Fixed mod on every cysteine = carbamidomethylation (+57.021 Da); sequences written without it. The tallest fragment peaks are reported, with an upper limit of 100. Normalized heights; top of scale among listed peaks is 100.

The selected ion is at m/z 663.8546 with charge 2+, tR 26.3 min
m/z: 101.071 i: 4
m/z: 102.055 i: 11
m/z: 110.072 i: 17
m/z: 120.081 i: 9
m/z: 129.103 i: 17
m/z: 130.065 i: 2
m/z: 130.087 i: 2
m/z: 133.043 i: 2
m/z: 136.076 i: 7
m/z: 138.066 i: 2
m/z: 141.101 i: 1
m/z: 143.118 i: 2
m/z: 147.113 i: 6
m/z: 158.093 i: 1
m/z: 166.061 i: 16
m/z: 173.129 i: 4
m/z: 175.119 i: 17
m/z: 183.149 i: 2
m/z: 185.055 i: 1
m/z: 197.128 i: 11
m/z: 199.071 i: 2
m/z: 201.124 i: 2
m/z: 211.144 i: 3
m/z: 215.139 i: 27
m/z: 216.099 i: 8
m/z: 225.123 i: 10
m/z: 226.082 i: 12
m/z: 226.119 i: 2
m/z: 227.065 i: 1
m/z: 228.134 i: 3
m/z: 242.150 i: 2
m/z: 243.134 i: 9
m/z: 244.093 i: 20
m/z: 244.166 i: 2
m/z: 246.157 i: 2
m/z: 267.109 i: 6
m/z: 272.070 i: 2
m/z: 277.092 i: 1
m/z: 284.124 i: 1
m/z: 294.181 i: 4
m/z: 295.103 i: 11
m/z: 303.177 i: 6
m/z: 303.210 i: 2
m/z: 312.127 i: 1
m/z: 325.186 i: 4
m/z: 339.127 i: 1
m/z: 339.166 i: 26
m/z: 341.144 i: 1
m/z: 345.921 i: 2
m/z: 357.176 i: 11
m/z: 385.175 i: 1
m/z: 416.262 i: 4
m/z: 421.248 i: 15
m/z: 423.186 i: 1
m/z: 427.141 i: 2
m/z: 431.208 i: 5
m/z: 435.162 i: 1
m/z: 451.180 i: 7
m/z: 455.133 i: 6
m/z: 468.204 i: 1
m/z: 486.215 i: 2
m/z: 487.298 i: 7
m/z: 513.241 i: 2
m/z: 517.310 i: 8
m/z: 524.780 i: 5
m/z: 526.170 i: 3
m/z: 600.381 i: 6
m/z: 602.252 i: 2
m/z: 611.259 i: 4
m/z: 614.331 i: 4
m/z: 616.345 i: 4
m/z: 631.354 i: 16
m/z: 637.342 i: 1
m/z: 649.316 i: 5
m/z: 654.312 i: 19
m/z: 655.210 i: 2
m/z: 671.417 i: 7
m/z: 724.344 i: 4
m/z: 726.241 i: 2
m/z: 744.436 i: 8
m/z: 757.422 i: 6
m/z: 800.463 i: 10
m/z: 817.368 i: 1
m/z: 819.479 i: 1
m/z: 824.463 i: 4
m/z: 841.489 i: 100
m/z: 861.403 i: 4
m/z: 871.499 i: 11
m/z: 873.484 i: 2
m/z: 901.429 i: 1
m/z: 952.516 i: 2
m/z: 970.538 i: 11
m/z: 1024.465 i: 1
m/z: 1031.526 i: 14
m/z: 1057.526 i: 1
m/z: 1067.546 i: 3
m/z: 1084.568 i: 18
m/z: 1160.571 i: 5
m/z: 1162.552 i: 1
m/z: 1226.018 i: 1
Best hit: ELNEPLNTLQR
Confidence: 99%
Formula: C56H95N17O20
Matched intensity: 56%
Source protein: Oxysterol-binding protein-related protein 3 (OSBPL3, Q9H4L5)
Position in protein: 548-558
Observed mass: 1325.695 Da
Residues the ladder does not order: E1-L2
Peaks accounted for: 101.071 = immonium Q, 102.055 = a1+, 158.093 = y1-NH3+, 175.119 = y1+, 183.149 = PL-CO internal, 211.144 = PL internal, 215.139 = a2+, 216.099 = NT internal, 225.123 = b2-H2O+, 226.082 = NE-H2O internal, 228.134 = LN internal, 242.150 = LQ internal, 243.134 = b2+, 244.093 = NE internal, 303.177 = y2+, 325.186 = PLN internal, 339.166 = b3-H2O+, 341.144 = NEP internal, 357.176 = b3+, 416.262 = y3+, 421.248 = y7++, 468.204 = b4-H2O+, 486.215 = b4+, 517.310 = y4+, 614.331 = y5-NH3+, 631.354 = y5+, 744.436 = y6+, 824.463 = y7-NH3+, 841.489 = y7+, 952.516 = y8-H2O+, 970.538 = y8+, 1067.546 = y9-NH3+, 1084.568 = y9+

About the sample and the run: Derived from Homo sapiens. Recorded for this sample: run type: fraction series; strain: Hep3B; material: cells; health: hepatocellular carcinoma; method: Q Exactive, data-dependent LC-MS/MS; fraction: fraction 1. MS/MS fragmentation: HCD.